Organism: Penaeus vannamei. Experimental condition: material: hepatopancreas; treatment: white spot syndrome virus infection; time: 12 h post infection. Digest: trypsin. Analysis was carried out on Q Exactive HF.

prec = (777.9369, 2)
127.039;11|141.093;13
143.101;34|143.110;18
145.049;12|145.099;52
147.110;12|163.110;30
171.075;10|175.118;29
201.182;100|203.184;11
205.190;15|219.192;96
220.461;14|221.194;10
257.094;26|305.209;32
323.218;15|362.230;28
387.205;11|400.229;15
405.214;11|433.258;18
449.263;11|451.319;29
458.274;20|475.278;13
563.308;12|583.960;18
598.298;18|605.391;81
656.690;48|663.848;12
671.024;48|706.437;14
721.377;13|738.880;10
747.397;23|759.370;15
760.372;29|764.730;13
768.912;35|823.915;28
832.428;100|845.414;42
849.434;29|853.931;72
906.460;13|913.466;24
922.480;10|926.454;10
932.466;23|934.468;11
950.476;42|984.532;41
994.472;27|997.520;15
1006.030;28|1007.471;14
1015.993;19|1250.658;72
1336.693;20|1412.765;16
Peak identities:
451.319  y1 +K[+304.2054]
605.391  y3 +PG
706.437  y4 +T
362.230  b1 +[+304.2054]-G
449.263  b2 +S
563.308  b4 +GG
721.377  b6 +TG
849.434  b8 +GA
950.476  b9 +T
932.466  b9-H2O
305.209  cleaved tag
Sequences that fit:
1. [+304.2054]-GSGGTGGATPGK[+304.2054] (confidence 0.99)
Mods: an iTRAQ 8-plex tag on the N-terminus and an iTRAQ 8-plex tag on K12
Molecular formula: C51[13C]14H111N19[15N]2O22
Mass error: -2.0 ppm
Matched intensity: 18%
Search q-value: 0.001
From protein: Protein FAM8A1 (C7M84_014310, A0A3R7QHF9)
Position in protein: 36-47
Neutral mass: 1553.859 Da